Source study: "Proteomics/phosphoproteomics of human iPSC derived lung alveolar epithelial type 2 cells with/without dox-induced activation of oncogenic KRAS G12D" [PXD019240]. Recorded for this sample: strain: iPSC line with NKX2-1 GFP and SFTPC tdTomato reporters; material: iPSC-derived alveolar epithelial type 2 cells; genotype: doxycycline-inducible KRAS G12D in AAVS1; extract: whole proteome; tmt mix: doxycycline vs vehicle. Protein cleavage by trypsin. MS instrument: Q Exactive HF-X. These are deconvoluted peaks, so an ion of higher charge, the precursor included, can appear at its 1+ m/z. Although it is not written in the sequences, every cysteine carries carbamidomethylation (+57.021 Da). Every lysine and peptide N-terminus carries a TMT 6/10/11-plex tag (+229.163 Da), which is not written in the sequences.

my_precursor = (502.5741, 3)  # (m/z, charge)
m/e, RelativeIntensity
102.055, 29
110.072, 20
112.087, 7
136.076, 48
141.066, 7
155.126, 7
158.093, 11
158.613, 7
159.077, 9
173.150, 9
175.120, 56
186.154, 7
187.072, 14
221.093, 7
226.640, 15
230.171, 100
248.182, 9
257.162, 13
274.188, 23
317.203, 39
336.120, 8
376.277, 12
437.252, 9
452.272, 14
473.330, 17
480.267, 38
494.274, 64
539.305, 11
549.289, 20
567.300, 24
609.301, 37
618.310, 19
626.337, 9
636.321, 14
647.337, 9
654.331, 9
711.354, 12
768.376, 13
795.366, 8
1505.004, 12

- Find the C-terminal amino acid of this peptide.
  Arginine, i.e. R.

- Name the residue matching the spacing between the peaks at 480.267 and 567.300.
  gap=87.033; residue=serine (S); residue mass=87.032

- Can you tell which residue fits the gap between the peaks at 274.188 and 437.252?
  Here the gap is 163.064, a match for tyrosine (Y) with its residue mass of 163.063.

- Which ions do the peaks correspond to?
  * 175.120 = y_1 +R
* 274.188 = y_2 +V
* 437.252 = y_3 +Y
* 494.274 = y_4 +G
* 609.301 = y_5 +D
* 795.366 = y_7 +GE
* 317.203 = b_1 +S
* 480.267 = b_2 +Y
* 567.300 = b_3 +S
* 654.331 = b_4 +S
* 711.354 = b_5 +G
* 768.376 = b_6 +G
* 158.093 = y_1-17
* 257.162 = y_2-17
* 549.289 = b_3-18
* 636.321 = b_4-18
* 452.272 = a_2
* 539.305 = a_3
* 626.337 = a_4
* 159.077 = internal GE-28
* 187.072 = internal GE
* 221.093 = internal GY
* 336.120 = internal DGY
* 102.055 = imm E
* 112.087 = imm R-17
* 136.076 = imm Y
* 230.171 = intact tag

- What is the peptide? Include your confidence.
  {"SYSSGGEDGYVR": 0.99}

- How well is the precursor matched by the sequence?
  Taking 502.5738 as the calculated m/z, the error equals +0.5 ppm.

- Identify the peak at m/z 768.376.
  m/z 768.376 represents b_6, namely the first 6 residues (SYSSGG), charge 1+.

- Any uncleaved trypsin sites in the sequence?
  There are none.